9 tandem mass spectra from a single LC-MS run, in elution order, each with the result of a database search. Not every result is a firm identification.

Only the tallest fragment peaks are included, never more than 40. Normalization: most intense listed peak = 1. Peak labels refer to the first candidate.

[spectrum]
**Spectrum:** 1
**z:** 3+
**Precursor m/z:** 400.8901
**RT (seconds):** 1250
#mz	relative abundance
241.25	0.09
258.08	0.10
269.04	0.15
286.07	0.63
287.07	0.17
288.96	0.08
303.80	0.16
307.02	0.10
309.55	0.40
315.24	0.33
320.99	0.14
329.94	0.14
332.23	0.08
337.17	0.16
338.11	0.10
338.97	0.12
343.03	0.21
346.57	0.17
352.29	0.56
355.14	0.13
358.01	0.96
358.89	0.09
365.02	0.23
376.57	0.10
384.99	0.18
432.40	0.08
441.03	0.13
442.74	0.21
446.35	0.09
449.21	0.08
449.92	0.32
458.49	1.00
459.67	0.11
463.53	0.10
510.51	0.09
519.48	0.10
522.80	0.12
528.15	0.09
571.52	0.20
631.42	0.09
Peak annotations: 432.40: y3 +RQE, 631.42: y5 +AK, 458.49: y7²⁺ +QR, 522.80: y8²⁺ +E, 463.53: b7²⁺, 309.55: b7³⁺, 352.29: b8³⁺ +Q, 258.08: a2 or y2-H2O, 286.07: b2 or b4²⁺
Plausible peptides:
#1 REQRAKRQE (prob. 95%)
Backbone bonds with an ion: 6 of 8

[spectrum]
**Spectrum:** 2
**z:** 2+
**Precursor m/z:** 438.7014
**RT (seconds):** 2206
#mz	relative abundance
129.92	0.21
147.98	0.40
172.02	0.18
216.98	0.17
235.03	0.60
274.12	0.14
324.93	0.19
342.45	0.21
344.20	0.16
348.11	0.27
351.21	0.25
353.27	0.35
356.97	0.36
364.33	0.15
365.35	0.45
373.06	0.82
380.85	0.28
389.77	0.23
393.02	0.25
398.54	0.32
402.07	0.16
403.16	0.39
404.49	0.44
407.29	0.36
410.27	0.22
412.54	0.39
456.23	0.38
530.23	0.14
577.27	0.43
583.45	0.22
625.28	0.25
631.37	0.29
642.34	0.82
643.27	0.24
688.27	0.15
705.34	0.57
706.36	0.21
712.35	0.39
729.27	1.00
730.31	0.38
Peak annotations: 147.98: y1 +E, 235.03: y2 +S, 577.27: y4 +RW, 705.34: y5 +Q, 353.27: y5²⁺, 410.27: y6²⁺ +N, 172.02: b2 +GN, 456.23: b4 +QR, 642.34: b5 +W, 729.27: b6 +S, 365.35: b6²⁺, 216.98: y2-H2O, 688.27: y5-NH3, 625.28: b5-NH3, 643.27: b5 M+1, 706.36: y5 M+1, 730.31: b6 M+1
Plausible peptides:
#1 GNQRWSE (prob. 95%)
Backbone bonds with an ion: 6 of 6

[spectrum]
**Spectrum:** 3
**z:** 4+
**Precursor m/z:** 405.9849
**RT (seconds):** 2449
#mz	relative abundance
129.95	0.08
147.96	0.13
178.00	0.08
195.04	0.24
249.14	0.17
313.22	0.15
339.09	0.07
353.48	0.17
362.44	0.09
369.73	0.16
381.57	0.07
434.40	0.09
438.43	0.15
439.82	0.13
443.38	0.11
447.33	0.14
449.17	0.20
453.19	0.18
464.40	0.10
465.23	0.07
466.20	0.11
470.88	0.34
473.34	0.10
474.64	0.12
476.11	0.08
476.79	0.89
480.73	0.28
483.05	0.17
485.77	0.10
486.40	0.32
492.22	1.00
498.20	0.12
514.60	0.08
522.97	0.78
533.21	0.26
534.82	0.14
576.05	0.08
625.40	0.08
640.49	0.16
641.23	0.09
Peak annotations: 147.96: y1 +E, 522.97: y9²⁺, 195.04: b2 +GH, 464.40: b4 +IR, 353.48: b6²⁺ +IQ, 381.57: b7²⁺ +G, 438.43: b8²⁺ +I, 492.22: b13³⁺, 447.33: b4-NH3
Plausible peptides:
#1 GHIRIQGIKKNVEE (prob. 95%)
Backbone bonds with an ion: 7 of 13

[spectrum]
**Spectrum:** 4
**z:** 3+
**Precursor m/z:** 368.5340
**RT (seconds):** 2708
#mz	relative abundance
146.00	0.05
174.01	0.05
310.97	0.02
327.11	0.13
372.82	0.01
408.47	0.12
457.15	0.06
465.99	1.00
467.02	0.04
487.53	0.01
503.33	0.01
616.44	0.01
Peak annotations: 503.33: y4, 616.44: y5 +I, 408.47: y7²⁺ +AK, 465.99: y8²⁺ +D, 310.97: y8³⁺, 174.01: b1 +(ac)-M, 146.00: a1
Plausible peptides:
#1 (ac)-MDAKIKRAE (prob. 98%)
Backbone bonds with an ion: 4 of 8

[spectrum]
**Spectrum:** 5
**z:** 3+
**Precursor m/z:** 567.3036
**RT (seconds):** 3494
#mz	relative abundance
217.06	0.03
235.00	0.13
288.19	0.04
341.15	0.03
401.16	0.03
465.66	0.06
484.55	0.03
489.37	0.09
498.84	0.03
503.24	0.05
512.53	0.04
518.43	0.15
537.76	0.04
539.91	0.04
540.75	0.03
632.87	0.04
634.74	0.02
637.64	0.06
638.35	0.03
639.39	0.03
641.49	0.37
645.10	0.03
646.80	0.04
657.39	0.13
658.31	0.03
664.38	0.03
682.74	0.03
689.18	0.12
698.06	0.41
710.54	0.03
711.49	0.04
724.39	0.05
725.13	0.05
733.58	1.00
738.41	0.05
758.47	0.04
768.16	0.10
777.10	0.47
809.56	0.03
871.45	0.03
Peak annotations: 235.00: y2 +SE, 758.47: y14²⁺, 341.15: b3 +IAR, 657.39: b6 +SQT, 498.84: b9²⁺ +PKN, 641.49: b12²⁺ +IGD, 698.06: b13²⁺ +L, 733.58: b14²⁺ +A, 489.37: b14³⁺, 777.10: b15²⁺ +S, 518.43: b15³⁺, 217.06: y2-H2O, 288.19: y3-H2O, 689.18: b13-H2O²⁺, 768.16: b15-H2O²⁺, 658.31: b6 M+1
Plausible peptides:
#1 IARSQTPKNIGDLASE (prob. 99%)
Backbone bonds with an ion: 8 of 15

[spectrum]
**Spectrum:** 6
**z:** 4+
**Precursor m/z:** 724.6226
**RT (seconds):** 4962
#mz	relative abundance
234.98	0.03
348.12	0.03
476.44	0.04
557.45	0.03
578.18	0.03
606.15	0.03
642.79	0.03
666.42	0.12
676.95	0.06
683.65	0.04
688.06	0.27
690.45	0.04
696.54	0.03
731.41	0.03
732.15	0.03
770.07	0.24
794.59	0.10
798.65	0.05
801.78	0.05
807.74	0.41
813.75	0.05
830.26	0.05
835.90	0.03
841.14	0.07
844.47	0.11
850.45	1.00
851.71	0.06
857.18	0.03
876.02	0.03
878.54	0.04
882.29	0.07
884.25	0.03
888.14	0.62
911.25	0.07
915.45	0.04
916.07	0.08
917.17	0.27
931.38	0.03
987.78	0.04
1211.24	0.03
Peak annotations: 234.98: y2 +SE, 348.12: y3 +L, 794.59: b15²⁺, 915.45: b17²⁺ +IE, 770.07: b21³⁺, 807.74: b22³⁺ +L, 888.14: b24³⁺ +QL, 917.17: b25³⁺ +S, 844.47: b23-H2O³⁺ or b23-NH3³⁺
Plausible peptides:
#1 RVQKSVNLNASSTSDIEKFSDLQLSE (prob. 90%)
Backbone bonds with an ion: 7 of 25

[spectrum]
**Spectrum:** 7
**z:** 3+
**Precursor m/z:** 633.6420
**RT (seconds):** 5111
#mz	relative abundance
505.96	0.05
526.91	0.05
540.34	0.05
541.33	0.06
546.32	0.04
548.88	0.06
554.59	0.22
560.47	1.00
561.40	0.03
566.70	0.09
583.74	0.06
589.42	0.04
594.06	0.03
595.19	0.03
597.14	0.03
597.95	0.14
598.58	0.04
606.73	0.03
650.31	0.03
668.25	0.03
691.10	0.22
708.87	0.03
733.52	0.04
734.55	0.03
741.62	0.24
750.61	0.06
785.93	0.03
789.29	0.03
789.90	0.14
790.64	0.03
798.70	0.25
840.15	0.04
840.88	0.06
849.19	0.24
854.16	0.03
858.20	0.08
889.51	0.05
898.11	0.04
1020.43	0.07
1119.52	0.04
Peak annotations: 505.96: y9²⁺, 541.33: y10²⁺ +A, 597.95: y11²⁺ +L, 691.10: y12²⁺ +W, 741.62: y13²⁺ +T, 798.70: y14²⁺ +N, 849.19: y15²⁺ +T, 566.70: y15³⁺, 889.51: b8, 650.31: y5-NH3, 560.47: y15-H2O³⁺, 789.90: y14-NH3²⁺ or y14-H2O²⁺
Plausible peptides:
#1 DSTNTWLAGASKYKIDE (prob. 90%)
Backbone bonds with an ion: 7 of 16

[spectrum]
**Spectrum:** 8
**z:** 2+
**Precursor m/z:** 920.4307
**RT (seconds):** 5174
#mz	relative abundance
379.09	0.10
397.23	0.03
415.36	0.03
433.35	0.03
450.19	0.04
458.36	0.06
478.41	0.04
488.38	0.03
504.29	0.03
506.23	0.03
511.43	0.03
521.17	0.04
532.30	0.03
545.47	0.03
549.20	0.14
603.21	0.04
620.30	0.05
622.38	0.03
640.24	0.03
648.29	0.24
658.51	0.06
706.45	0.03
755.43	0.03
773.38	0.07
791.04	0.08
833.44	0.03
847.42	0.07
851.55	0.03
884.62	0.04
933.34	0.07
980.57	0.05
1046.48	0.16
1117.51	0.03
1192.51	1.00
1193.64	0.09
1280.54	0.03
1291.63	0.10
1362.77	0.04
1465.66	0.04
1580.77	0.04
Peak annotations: no ion series assigned
Plausible peptides: not identified

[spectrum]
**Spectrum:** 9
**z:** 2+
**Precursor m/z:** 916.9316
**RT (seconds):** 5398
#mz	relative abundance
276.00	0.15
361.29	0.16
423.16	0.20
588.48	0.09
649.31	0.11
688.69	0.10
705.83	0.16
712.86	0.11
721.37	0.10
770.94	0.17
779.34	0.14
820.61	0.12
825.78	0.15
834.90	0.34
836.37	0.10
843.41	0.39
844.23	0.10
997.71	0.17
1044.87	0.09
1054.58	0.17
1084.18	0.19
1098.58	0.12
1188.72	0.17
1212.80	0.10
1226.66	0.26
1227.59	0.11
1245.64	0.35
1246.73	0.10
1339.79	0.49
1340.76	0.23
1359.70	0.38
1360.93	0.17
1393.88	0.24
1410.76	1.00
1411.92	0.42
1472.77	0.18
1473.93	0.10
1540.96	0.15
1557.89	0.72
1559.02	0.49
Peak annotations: no ion series assigned
Plausible peptides: unassigned

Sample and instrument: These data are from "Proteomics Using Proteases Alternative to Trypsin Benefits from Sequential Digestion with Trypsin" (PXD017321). This one is from Schizosaccharomyces pombe OY26. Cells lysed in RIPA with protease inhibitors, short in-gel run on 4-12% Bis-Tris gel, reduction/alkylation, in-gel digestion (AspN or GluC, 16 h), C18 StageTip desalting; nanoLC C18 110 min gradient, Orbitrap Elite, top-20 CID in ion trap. The sample: strain: oy26; material: whole cell lysate; extract: in-gel digest with GluC. Protease for the digest: Glu-C. Recorded with CID fragmentation (instrument: LTQ Orbitrap Elite). Low-resolution MS/MS; allow 0.5 m/z on fragment masses.